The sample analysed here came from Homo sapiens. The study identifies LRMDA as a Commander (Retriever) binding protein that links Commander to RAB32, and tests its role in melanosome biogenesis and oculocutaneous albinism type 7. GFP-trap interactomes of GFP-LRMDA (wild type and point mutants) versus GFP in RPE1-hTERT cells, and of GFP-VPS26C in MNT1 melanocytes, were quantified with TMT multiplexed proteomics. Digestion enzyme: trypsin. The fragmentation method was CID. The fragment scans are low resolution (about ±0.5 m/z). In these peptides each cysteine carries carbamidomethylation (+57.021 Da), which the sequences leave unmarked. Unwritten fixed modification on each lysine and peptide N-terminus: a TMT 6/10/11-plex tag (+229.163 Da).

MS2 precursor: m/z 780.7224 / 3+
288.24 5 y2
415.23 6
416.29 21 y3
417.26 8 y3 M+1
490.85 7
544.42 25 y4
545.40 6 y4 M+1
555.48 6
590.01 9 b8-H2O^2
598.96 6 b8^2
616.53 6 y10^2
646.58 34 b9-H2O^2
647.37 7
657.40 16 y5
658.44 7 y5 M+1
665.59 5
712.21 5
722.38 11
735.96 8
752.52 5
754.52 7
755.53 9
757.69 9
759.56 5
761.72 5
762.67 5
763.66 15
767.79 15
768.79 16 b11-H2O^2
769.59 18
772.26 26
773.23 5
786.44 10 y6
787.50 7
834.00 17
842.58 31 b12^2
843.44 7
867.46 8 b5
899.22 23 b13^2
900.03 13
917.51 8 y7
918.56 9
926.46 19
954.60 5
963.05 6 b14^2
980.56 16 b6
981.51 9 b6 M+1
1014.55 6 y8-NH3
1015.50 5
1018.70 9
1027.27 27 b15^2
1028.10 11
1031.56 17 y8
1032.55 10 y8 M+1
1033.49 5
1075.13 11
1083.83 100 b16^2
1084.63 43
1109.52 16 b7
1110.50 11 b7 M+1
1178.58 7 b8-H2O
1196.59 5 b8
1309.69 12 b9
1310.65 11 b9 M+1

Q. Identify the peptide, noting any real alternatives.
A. FCESNIESLNMELQQLR
Probability: 99%
Competing matches: none found

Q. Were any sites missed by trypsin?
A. None.